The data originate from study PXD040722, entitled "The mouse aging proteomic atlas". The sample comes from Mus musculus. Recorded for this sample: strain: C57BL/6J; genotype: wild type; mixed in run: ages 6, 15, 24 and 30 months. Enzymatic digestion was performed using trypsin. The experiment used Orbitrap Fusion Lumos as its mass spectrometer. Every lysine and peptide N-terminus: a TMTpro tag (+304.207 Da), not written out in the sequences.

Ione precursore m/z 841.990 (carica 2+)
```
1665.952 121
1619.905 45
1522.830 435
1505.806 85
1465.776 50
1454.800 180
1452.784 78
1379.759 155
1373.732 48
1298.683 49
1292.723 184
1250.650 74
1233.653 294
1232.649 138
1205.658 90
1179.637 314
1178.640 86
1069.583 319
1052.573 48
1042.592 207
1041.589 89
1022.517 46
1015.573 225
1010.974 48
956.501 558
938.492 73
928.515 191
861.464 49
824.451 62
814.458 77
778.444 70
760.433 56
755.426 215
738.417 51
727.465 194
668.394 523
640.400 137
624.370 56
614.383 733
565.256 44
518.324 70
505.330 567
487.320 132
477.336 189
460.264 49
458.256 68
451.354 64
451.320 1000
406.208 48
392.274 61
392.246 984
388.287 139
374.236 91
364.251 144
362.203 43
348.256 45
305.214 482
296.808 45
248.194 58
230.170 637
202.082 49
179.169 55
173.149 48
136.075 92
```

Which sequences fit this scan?
SLYSSNIYK (confidence 90%)

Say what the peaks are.
451.32 (y(1)) | 614.38 (y(2)) | 727.47 (y(3)) | 1015.57 (y(6)) | 1178.64 (y(7)) | 392.25 (b(1)) | 505.33 (b(2)) | 668.39 (b(3)) | 755.43 (b(4)) | 956.50 (b(6)) | 1069.58 (b(7)) | 1232.65 (b(8)) | 487.32 (b(2)-H2O) | 824.45 (b(5)-H2O) | 938.49 (b(6)-H2O) | 364.25 (a(1)) | 477.34 (a(2)) | 640.40 (a(3)) | 1041.59 (a(7)) | 202.08 (int. SN) | 136.08 (imm(Y)) | 305.21 (whole tag)

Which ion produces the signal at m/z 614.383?
m/z 614.383 represents y(2), namely the last 2 residues (YK), charge 1+.

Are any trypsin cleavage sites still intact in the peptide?
No missed sites.